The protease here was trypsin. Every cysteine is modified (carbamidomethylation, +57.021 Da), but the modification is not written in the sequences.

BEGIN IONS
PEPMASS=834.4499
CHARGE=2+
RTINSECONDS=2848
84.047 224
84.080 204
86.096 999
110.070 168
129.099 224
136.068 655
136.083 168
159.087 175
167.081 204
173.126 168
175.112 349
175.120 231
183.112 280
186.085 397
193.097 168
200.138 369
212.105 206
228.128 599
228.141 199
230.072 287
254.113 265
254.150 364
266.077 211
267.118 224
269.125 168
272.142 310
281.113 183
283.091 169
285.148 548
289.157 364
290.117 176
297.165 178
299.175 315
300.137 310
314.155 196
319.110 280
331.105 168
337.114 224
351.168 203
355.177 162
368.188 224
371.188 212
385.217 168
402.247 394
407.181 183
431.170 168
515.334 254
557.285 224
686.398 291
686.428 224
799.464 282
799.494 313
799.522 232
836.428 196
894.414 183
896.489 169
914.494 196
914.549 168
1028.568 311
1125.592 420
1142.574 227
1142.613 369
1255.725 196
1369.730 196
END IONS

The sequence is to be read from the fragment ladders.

Precursor (2+) at m/z 834.4499: neutral mass 1666.885 Da.

y ions: C-terminus first, starting mass water plus a proton (19.018):
y1 175.120: +156.102 = R
y2 289.157: +114.037 = N
y3 402.247: +113.090 = L/I
y4 515.334: +113.087 = L/I
y6 686.398: +171.064 = a gap consistent with G + N
y7 799.464: +113.066 = L/I
y8 914.494: +115.030 = D
y10 1142.574: +228.080 = a gap consistent with M + P, or N + N
Subtracting the last y ion from MH+: 525.32 = a gap (residues unknown)

b ions: N-terminus first, starting mass one proton (1.007):
b2 228.128: +227.121 = a gap consistent with A + R, or L/I + N, or Q + V
b3 299.175: +71.047 = A

From b 299.175, y 1142.574 and the neutral mass: 227.15 = a gap consistent with A + R, or K + V

From these steps alone: <gap 227.121>A<gap 227.15><gap 228.080>DL<gap 171.064>LLNR. Read L as L or I.

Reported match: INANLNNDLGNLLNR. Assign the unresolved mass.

227.121 Da is IN, whose residues add up to 227.127.
227.15 Da is NL, whose residues add up to 227.127.
228.080 Da is NN, whose residues add up to 228.086.
171.064 Da is GN, whose residues add up to 171.064.
The whole peptide comes to 1666.875 Da, against 1666.885 measured.

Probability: 0.99
Peak labels: 86.096 -> L/I immonium; 175.120 -> y(1); 200.138 -> a(2); 228.128 -> b(2); 272.142 -> y(2)-NH3; 289.157 -> y(2); 299.175 -> b(3); 385.217 -> y(3)-NH3; 402.247 -> y(3); 515.334 -> y(4); 686.398 -> y(6); 799.464 -> y(7); 896.489 -> y(8)-H2O; 914.494 -> y(8); 1028.568 -> y(9); 1125.592 -> y(10)-NH3; 1142.574 -> y(10); 1255.725 -> y(11); 1369.730 -> y(12)